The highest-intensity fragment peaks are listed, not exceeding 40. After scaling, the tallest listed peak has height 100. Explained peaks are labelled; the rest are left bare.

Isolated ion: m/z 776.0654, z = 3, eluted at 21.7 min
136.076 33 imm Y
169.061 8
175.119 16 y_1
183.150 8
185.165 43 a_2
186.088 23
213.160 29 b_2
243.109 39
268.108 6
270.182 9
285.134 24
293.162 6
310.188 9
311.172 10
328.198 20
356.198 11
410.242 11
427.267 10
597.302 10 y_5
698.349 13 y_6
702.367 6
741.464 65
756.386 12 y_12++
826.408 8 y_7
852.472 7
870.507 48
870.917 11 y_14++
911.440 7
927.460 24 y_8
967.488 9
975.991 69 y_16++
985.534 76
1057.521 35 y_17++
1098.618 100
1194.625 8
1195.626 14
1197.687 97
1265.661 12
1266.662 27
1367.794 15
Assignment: LVYPINDRWEITQTSAYTR - 0.99
Modified residues: none | Molecular formula: C105H160N28O32 | Monoisotopic mass: 2325.1753 Da | Error: -0.4 ppm | Share of listed intensity explained: 31% | Cleavages seen: 9 of 18 | Protein: Outer membrane protein OmpV (ompV, P06111) | Position in protein: 212-230 | Observed mass: 2325.174 Da
Probably mixed in: GQGIVLDEPSVVAIR/2 at m/z 776.94, with b_2 186.088, b_3 243.109, y_7 741.464, y_8 870.507, y_9 985.534, y_10 1098.618, y_11 1197.687, y_13 1367.794

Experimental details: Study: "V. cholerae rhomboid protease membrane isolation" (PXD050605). The sample under study is from Vibrio cholerae O1 biovar El Tor str. N16961. Membrane fractions of Vibrio cholerae wild type, a glpG deletion mutant and an rssP insertion mutant were compared by label-free proteomics. The aim was to find proteins that need the rhomboid proteases GlpG or RssP for membrane localization. Conditions of this sample: strain: N16961; material: membrane fraction; fraction: gel band 10. Digestion: trypsin. The instrument in this experiment was Orbitrap Fusion Lumos.